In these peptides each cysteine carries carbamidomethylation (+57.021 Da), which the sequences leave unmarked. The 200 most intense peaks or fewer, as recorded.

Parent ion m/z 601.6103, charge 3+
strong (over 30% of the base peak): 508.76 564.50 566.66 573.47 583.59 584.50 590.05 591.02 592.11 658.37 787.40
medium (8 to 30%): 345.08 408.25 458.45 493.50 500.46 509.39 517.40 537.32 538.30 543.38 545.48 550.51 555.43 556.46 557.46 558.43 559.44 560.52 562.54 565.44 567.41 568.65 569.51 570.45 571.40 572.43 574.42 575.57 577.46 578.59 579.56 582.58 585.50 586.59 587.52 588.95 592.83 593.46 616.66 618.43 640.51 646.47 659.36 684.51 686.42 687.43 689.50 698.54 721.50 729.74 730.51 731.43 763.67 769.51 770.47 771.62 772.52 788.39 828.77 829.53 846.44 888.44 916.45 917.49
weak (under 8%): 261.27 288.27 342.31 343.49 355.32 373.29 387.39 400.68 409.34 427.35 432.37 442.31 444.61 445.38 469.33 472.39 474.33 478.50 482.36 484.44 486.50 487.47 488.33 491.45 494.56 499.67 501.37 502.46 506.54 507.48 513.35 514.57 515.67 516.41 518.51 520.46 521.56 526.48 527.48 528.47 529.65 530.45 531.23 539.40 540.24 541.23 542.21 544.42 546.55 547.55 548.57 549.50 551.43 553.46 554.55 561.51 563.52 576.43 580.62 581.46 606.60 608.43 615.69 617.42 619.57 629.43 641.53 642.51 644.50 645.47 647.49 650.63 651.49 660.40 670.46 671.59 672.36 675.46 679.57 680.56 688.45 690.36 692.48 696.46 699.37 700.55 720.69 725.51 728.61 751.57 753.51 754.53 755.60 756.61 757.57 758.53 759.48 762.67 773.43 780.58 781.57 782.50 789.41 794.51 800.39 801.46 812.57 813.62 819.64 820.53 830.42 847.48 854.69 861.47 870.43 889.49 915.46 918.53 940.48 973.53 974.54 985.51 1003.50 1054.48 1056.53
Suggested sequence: KSEPMLNDTESYFNK
Estimated confidence: 99%
Other contenders: n/a
Calculated monoisotopic mass: 1801.8193 Da; Error: -5.6 ppm; Matched intensity: 20%; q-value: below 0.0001; Precursor neutral mass: 1801.809 Da; Order not shown by the fragments: K1-P4, M5-L6, N14-K15
Fragment assignments: 261.27 y2 | 408.25 y3 | 409.34 y3 iso1 | 442.31 b4 | 458.45 b8++ | 508.76 b9++ | 559.44 y9++ | 564.50 b10-H2O++ | 571.40 y4 | 573.47 b10++ | 658.37 y5 | 659.36 y5 iso1 | 686.42 b6 | 687.43 b6 iso1 | 698.54 b12++ | 787.40 y6 | 788.39 y6 iso1 | 888.44 y7 | 889.49 y7 iso1 | 915.46 b8 | 1003.50 y8

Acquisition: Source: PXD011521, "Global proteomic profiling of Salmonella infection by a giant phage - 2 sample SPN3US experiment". Cells pelleted and boiled in SDS buffer; SDS-PAGE with six gel slices per lane; TCEP reduction, iodoacetamide alkylation, trypsin digestion; label-free HPLC-ESI-MS/MS on an LTQ Orbitrap Velos Pro. Digestion of the proteins employed trypsin. Note that the instrument was LTQ Orbitrap Velos. MS2 resolution: low (0.5 m/z tolerance).